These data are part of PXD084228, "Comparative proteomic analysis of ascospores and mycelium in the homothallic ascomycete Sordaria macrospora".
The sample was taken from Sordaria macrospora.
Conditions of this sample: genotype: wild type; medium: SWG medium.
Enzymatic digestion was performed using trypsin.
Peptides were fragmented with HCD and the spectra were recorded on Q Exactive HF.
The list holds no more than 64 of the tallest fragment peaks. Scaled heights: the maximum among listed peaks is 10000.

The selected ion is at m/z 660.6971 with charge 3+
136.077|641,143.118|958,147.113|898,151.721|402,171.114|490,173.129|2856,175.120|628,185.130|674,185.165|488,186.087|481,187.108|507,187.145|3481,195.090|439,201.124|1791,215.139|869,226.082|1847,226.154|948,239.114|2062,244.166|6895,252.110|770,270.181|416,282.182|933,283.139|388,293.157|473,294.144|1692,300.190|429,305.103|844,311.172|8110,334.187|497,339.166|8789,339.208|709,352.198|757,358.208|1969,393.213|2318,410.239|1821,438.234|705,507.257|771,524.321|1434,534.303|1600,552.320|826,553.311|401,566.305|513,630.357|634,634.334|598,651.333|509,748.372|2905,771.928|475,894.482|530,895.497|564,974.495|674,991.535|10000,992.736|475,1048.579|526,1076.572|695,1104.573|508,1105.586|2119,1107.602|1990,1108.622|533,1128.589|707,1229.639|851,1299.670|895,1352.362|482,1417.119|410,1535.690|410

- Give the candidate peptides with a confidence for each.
  [-17.0265]-QNLVSIITHPNITAHNPK
Chance of being right: 0.99
Next best: n/a

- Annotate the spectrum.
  {"y1": 147.11, "y2": 244.17, "y3": 358.21, "y5": 566.31, "y8": 894.48, "y9": 991.54, "y10": 1128.59, "y11": 1229.64, "y14++": 771.93, "b2": 226.08, "b3": 339.17, "b4": 438.23, "y2-H2O": 226.15, "y9-NH3": 974.50, "b5-H2O": 507.26, "a3": 311.17, "a4": 410.24, "internal SI-CO": 173.13, "internal VS": 187.11, "internal IT-CO": 187.15, "internal SI": 201.12, "internal IT": 215.14, "internal TH": 239.11, "internal HN": 252.11, "internal LVS-H2O": 282.18, "internal LVS": 300.19, "internal ITH-H2O": 334.19, "internal ITH": 352.20, "internal PNITAH": 634.33}

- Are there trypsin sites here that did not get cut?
  Missed cleavages: none.

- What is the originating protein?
  SGNH hydrolase-type esterase domain-containing protein (SMACR_08835, A0A8S8ZB01), residues 148 to 165.

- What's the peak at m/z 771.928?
  m/z 771.928 is identified as y14++, representing the last 14 residues (SIITHPNITAHNPK), charge 2+.